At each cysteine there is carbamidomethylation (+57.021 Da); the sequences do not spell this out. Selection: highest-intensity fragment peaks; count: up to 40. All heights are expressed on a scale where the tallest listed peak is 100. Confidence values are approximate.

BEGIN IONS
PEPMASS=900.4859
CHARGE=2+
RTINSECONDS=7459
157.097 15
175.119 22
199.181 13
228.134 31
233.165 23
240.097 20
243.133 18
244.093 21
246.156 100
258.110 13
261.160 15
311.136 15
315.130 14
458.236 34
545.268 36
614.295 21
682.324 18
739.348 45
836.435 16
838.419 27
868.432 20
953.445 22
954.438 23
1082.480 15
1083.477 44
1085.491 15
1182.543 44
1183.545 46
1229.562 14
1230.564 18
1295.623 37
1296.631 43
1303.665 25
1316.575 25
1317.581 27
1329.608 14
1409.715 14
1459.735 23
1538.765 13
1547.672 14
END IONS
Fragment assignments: 228.134: b3, 1303.665: y11, 1459.735: y13, 157.097: b2
Best hit: VGAIGVSGQMHGILFWK
Match confidence: probable
Could also be: nothing close
Modifications: none
Elemental formula: C84H130N22O20S
Calculated monoisotopic mass: 1798.9552 Da
Precursor mass error: +1.1 ppm
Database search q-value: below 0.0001
Order not shown by the fragments: V1-G2, G5-V6, S7-K17
Probably co-isolated: FLSEHPGGEEVLLEQAGADATESFEDVGHSPDAR/4 at m/z 899.92, with 175.119: y1, 246.156: y2, 261.160: b2, 458.236: y4, 545.268: y5, 614.295: b5, 682.324: y6, 739.348: y7, 838.419: y8, 953.445: y9, 954.438: b9, 1082.480: y10, 1083.477: b10, 1182.543: b11, 1229.562: y11, 1295.623: b12

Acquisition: The sample comes from Rattus norvegicus. Sample details: strain: Sprague-Dawley; material: liver; treatment: disulfiram; dose: 100 mg/kg body weight; medium: standard diet; time: 12 weeks. The proteins underwent trypsin digestion. Instrument: Q Exactive; fragmentation: HCD.